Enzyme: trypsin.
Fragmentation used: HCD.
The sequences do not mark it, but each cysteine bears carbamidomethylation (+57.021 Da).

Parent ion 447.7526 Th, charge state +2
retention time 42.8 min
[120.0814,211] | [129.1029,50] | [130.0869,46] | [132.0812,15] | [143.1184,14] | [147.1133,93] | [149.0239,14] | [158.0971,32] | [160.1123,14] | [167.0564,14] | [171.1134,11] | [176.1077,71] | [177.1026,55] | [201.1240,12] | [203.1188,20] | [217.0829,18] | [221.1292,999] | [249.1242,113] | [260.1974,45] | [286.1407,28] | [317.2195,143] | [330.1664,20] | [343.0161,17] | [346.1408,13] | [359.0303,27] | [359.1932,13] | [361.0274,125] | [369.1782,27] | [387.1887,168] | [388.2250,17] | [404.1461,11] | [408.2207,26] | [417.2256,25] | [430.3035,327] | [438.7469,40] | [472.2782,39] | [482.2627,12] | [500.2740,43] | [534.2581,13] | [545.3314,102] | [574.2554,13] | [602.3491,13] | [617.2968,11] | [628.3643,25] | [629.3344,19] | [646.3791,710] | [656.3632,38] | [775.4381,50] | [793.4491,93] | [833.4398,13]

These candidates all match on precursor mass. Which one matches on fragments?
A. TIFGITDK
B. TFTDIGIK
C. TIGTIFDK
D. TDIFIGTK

(B)
Ion types: b and y; matched: 2 for A, 8 for B, 2 for C and 4 for D.

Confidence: 99%
Assignments:
immonium F: 120.0814
y1-H2O: 129.1029
y1-NH3: 130.0869
internal-IG-CO: 143.1184
y1: 147.1133
internal-IG: 171.1134
internal-TD: 217.0829
a2: 221.1292
b2: 249.1242
y2: 260.1974
internal-DIG: 286.1407
y3: 317.2195
internal-TDI: 330.1664
internal-TDIG: 387.1887
y7-H2O++: 388.2250
y4: 430.3035
parent-H2O++: 438.7469
y5: 545.3314
b6-H2O: 617.2968
y6-H2O: 628.3643
y6: 646.3791
y7-H2O: 775.4381
y7: 793.4491